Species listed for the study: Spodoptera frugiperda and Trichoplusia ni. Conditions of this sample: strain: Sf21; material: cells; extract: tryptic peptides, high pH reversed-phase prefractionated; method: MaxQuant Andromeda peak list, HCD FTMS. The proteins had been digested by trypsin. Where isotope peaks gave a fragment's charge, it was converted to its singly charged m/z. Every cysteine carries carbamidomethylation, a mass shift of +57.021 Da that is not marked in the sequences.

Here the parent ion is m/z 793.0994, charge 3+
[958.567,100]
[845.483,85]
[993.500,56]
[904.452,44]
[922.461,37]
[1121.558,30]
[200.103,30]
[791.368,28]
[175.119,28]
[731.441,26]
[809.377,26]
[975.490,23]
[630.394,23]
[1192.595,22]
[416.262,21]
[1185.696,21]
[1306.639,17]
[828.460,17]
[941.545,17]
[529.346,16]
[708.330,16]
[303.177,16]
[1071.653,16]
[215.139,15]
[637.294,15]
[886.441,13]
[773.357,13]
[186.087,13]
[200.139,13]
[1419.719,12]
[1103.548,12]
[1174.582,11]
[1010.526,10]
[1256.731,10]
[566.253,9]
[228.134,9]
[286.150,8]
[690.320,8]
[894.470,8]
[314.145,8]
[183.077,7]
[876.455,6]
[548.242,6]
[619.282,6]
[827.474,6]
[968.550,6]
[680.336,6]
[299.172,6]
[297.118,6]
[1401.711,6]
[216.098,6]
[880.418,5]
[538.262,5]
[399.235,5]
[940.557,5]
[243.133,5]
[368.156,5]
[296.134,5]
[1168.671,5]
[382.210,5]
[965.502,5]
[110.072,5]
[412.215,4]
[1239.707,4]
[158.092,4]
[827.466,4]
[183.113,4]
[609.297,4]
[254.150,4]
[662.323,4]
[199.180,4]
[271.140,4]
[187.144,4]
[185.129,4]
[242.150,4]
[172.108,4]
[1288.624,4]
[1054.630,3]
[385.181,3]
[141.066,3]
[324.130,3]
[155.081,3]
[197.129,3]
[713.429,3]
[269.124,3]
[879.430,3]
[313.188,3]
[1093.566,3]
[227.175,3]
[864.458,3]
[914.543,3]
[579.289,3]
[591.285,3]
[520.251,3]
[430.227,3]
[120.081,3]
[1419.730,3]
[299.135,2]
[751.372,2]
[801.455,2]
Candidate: ELADHAATLAQANILNTTLLQR (confident)
PTMs: none | Mass error: +0.1 ppm | Share of listed intensity explained: 87% | Cleavages seen: 18 of 21 | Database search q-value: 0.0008 | Protein's organism: Spodoptera frugiperda | Order taken from the database: E1-L2, A3-H5
Marked peaks: 110.07 = Imm-H | 158.09 = y1-NH3 | 172.11 = internal AQ-CO | 175.12 = y1 | 185.13 = internal LA | 186.09 = internal AN | 199.18 = internal IL-CO | 200.10 = internal AQ | 200.14 = internal NI-CO | 215.14 = a2 | 216.10 = internal NT | 227.18 = internal IL | 228.13 = internal NI | 242.15 = internal LQ | 243.13 = b2 | 271.14 = internal AQA | 286.15 = y2-NH3 | 299.17 = internal ANI | 303.18 = y2 | 313.19 = internal LAQ | 314.15 = internal QAN | 324.13 = internal ADH | 385.18 = internal AQAN | 399.24 = y3-NH3 | 416.26 = y3 | 430.23 = internal LNTT | 529.35 = y4 | 538.26 = a5 | 548.24 = b5-H2O | 566.25 = b5 | 609.30 = a6 | 619.28 = b6-H2O | 630.39 = y5 | 637.29 = b6 | 680.34 = a7 | 690.32 = b7-H2O | 708.33 = b7 | 713.43 = y6-H2O | 731.44 = y6 | 791.37 = b8-H2O | 809.38 = b8 | 827.47 = y7-H2O | 828.46 = y7-NH3 | 845.48 = y7 | 894.47 = a9 | 904.45 = b9-H2O | 922.46 = b9 | 940.56 = y8-H2O | 941.55 = y8-NH3 | 958.57 = y8 | 965.50 = a10 | 975.49 = b10-H2O | 993.50 = b10 | 1054.63 = y9-NH3 | 1071.65 = y9 | 1093.57 = b21-NH3++ | 1103.55 = b11-H2O | 1121.56 = b11 | 1168.67 = y10-NH3 | 1174.58 = b12-H2O | 1185.70 = y10 | 1192.60 = b12 | 1239.71 = y11-NH3 | 1256.73 = y11 | 1288.62 = b13-H2O | 1306.64 = b13 | 1401.71 = b14-H2O | 1419.72 = b14